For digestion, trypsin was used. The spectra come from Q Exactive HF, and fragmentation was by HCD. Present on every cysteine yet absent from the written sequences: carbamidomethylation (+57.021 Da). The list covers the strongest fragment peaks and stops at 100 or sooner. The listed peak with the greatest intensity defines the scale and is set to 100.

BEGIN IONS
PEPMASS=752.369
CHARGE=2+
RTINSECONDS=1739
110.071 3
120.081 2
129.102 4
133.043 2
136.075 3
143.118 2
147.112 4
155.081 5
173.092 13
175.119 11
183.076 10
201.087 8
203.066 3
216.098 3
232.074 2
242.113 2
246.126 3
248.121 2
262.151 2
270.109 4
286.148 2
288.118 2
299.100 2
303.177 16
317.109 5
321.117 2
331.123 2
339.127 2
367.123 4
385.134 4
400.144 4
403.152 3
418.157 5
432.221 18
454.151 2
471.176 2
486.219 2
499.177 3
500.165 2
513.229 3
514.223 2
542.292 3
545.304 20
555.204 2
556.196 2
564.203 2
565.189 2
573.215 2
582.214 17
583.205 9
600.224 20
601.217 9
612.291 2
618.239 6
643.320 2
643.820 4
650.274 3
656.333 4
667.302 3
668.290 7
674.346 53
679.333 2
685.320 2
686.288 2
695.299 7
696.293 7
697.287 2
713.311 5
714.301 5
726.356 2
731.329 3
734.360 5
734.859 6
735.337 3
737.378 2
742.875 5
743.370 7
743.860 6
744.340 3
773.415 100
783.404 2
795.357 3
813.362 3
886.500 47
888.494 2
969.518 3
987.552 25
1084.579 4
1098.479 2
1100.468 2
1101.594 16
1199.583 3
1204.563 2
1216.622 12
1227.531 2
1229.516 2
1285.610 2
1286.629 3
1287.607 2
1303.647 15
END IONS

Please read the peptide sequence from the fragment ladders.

Precursor record: m/z 752.369 | charge 2+ | neutral mass 1502.723 Da.

y series, read from the C-terminus, beginning at water plus a proton (19.018):
y1 175.119: +156.101 = R
y2 303.177: +128.058 = Q
y3 432.221: +129.044 = E
y4 545.304: +113.083 = L/I
y5 674.346: +129.042 = E
y6 773.415: +99.069 = V
y7 886.500: +113.085 = L/I
y8 987.552: +101.052 = T
y9 1101.594: +114.042 = N
y10 1216.622: +115.028 = D
y11 1303.647: +87.025 = S
MH+ exceeds the last y ion by 200.08, corresponding to a gap that may be A + E (this step gives no order)

b series | from N-terminus | start H+ (1.007):
b2 201.087: +200.080 = a gap that may be A + E (this step gives no order)
b3 288.118: +87.031 = S
b4 403.152: +115.034 = D
b6 618.239: +215.087 = a gap that may be N + T, or Q + S (this step gives no order)
b7 731.329: +113.090 = L/I

The steps fix <200.080>SDNTLVELEQR, where a mass stands for residues that they leave open. Read L as L or I.

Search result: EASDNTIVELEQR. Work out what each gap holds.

EA accounts for the 200.080 gap (calc. 200.080).
Calculated mass 1502.721 Da; observed 1502.723 Da.

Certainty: 0.99
Fragment ions:
- a2, 173.092
- y1, 175.119
- b2-18, 183.076
- b2, 201.087
- int. SD, 203.066
- int. NT, 216.098
- b3-18, 270.109
- y2-17, 286.148
- b3, 288.118
- int. SDN-18, 299.100
- y2, 303.177
- int. SDN, 317.109
- int. DNT, 331.123
- b4-18, 385.134
- b4, 403.152
- int. SDNT, 418.157
- y3, 432.221
- b5-18, 499.177
- b5-17, 500.165
- y9-18^2, 542.292
- y4, 545.304
- b6-18, 600.224
- b6-17, 601.217
- b6, 618.239
- y11-18^2, 643.320
- y11-17^2, 643.820
- y5-18, 656.333
- y5, 674.346
- y12-17^2, 679.333
- b7-18, 713.311
- b7-17, 714.301
- b7, 731.329
- prec-18^2, 743.370
- prec-17^2, 743.860
- y6, 773.415
- b8-17, 813.362
- y7, 886.500
- y8, 987.552
- y9-17, 1084.579
- y9, 1101.594
- y10-17, 1199.583
- y10, 1216.622
- y11-17, 1286.629
- y11, 1303.647